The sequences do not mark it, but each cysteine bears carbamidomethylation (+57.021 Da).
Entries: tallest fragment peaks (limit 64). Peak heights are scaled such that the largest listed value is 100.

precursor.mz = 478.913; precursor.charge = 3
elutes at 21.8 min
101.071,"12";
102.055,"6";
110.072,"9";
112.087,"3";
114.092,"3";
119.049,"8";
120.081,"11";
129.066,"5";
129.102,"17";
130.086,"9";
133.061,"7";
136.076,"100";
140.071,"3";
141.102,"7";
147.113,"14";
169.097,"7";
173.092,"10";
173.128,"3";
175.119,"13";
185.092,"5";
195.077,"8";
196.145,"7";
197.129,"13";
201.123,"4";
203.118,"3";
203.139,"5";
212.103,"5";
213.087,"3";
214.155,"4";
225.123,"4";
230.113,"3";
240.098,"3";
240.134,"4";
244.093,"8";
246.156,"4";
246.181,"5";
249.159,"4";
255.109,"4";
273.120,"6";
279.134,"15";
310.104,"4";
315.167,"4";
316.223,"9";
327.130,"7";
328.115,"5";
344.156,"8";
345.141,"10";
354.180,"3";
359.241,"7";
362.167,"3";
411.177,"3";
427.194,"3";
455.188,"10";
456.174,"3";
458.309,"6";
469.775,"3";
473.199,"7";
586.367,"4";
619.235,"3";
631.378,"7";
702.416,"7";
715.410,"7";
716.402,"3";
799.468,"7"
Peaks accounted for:
| m/z | ion |
|---|---|
| 147.113 | y1 |
| 246.181 | y2 |
| 631.378 | y6 |
| 702.416 | y7 |
| 799.468 | y8 |
| 230.113 | b2 |
| 345.141 | b3 |
| 473.199 | b4 |
| 129.102 | y1-18 |
| 130.086 | y1-17 |
| 212.103 | b2-18 |
| 213.087 | b2-17 |
| 327.130 | b3-18 |
| 328.115 | b3-17 |
| 455.188 | b4-18 |
| 456.174 | b4-17 |
| 619.235 | b5-17 |
| 101.071 | a1 |
| 141.102 | int PA-28 |
| 169.097 | int PA |
| 173.128 | int SL-28 |
| 201.123 | int SL |
| 240.134 | int PAA |
| 244.093 | int DQ |
| 255.109 | int ANS-18 |
| 273.120 | int ANS |
| 315.167 | int NSL |
| 344.156 | int AANS |
| 354.180 | int PAAN |
| 136.076 | Imm-Y |
Plausible peptides:
1. QTDQYPAANSLVK 99%
Modified residues: none
Molecular formula: C62H99N17O22
Theoretical neutral mass: 1433.7151 Da
Explained intensity: 58%
Backbone bonds with an ion: 8 of 12
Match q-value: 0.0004
Measured neutral mass: 1433.717 Da
Further peaks fit a co-eluting peptide: QLEQVIAR [z=2] - y1 175.119, y2 246.156, y3 359.241, y4 458.309, y5 586.367, y6 715.410

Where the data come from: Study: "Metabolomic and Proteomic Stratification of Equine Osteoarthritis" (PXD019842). The sample was taken from Equus caballus. Sample conditions: material: synovial fluid; extract: ProteoMiner depleted. Enzyme used for proteolysis: trypsin. Measured on Q Exactive.